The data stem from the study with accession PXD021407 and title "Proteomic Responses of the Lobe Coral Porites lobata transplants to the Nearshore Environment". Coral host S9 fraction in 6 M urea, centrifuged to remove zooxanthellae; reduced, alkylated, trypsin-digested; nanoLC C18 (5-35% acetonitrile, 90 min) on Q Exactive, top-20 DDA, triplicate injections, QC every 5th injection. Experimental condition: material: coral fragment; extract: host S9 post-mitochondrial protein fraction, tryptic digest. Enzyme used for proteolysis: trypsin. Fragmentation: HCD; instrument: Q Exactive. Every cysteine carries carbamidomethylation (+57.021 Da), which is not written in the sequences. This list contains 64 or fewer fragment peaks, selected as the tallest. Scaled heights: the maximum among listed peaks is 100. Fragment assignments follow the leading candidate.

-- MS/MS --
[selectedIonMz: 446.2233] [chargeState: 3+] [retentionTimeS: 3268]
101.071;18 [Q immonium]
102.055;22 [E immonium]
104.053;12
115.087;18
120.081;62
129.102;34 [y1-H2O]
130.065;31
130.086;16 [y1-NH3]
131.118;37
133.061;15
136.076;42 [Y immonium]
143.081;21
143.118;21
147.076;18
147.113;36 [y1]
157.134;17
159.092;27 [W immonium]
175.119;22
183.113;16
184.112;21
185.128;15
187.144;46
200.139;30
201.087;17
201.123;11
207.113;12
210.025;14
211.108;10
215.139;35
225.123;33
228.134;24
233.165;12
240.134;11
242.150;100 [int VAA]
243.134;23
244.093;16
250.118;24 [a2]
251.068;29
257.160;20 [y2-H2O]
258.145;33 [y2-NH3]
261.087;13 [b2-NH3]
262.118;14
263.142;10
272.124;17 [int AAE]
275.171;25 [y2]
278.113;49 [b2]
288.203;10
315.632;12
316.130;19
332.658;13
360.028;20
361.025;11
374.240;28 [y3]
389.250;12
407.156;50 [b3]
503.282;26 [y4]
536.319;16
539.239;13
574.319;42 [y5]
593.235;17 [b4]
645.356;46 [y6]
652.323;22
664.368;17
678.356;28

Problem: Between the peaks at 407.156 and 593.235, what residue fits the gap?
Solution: The interval measures 186.079 and matches tryptophan (W), residue mass 186.079.

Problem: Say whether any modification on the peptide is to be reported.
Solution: No modifications to list.

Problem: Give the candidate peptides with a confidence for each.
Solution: NYEWVAAEVQK
Estimated confidence: secure